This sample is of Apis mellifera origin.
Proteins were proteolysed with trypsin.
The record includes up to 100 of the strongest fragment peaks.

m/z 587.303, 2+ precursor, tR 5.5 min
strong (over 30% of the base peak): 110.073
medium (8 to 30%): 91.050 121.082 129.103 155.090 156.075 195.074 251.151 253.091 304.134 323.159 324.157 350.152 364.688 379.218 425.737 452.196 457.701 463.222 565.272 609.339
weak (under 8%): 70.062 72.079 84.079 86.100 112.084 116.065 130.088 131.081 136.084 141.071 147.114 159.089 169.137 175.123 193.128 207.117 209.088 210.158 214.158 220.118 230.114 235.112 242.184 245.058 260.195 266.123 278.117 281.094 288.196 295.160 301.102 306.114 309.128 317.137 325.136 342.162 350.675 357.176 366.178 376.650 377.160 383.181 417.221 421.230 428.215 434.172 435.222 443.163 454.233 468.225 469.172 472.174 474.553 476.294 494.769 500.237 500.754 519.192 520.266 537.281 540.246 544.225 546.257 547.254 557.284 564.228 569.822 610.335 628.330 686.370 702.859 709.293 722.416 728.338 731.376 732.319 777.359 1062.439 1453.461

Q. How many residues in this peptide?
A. 10 residues in total.

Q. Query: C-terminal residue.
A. Residue: lysine (K).

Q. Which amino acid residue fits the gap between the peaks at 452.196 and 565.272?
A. The residue matching the gap of 113.076 is leucine or isoleucine (L/I), residue mass 113.084.

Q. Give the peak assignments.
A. 147.114 -> y1, 260.195 -> y2, 609.339 -> y5, 722.416 -> y6, 425.737 -> y7(2+), 452.196 -> b4, 565.272 -> b5, 777.359 -> b7, 457.701 -> b8(2+), 129.103 -> y1-H2O, 130.088 -> y1-NH3, 242.184 -> y2-H2O, 417.221 -> y7-NH3(2+), 306.114 -> b3-H2O, 434.172 -> b4-H2O, 547.254 -> b5-H2O, 323.159 -> b6-NH3(2+), 537.281 -> a5, 366.178 -> internal DHL, 454.233 -> internal QIPD, 463.222 -> internal IPDH, 70.062 -> P immonium, 84.079 -> K-NH3 immonium, 110.073 -> H immonium, 610.335 -> y5 13C

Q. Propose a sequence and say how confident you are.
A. ADHQIPDHLK
Certainty: 99%

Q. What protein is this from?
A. glutamate dehydrogenase [NAD(P)(+)] (409253, A0A7M7ILW7), residues 40 to 49.

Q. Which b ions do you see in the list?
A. b4, b5, b7 and b8.

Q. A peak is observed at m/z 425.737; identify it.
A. m/z 425.737, ion y7(2+), the last 7 residues (QIPDHLK), charge 2+.

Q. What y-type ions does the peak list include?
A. y1, y2, y5, y6 and y7.